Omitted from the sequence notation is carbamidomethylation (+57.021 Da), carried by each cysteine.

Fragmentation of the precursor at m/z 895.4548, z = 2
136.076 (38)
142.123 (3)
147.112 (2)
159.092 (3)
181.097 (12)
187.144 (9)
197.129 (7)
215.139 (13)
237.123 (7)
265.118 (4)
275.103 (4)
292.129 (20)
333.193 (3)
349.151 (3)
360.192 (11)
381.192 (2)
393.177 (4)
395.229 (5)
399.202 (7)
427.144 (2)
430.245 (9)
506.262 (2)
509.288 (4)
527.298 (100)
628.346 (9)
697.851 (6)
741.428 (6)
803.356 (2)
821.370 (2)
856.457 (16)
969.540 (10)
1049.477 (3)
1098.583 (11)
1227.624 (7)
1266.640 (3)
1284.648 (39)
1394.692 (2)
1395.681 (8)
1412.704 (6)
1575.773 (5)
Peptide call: ITYQGEEIDLTPPWK - high
Modifications: none
Monoisotopic mass: 1788.8934 Da
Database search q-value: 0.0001
Residues the ladder does not order: I1-T2
Peak annotations: 136.08: immonium Y, 147.11: y1, 159.09: immonium W, 187.14: a2, 197.13: b2-H2O, 215.14: b2, 237.12: TY-CO internal, 265.12: TY internal, 292.13: YQ internal, 333.19: y2, 349.15: YQG internal, 360.19: b3-H2O, 381.19: PPW internal, 393.18: TYQ internal, 430.25: y3, 506.26: b4, 509.29: y4-H2O, 527.30: y4, 628.35: y5, 697.85: y12-H2O 2+, 741.43: y6, 803.36: b7-H2O, 821.37: b7, 856.46: y7, 969.54: y8, 1049.48: b9, 1098.58: y9, 1227.62: y10, 1266.64: y11-H2O, 1284.65: y11, 1394.69: y12-H2O, 1395.68: y12-NH3, 1412.70: y12, 1575.77: y13

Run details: The sample analysed here came from Synechocystis sp. PCC 6803 substr. GT-I. Digestion protease: trypsin. The measurements used Q Exactive HF as the mass spectrometer and HCD for fragmentation.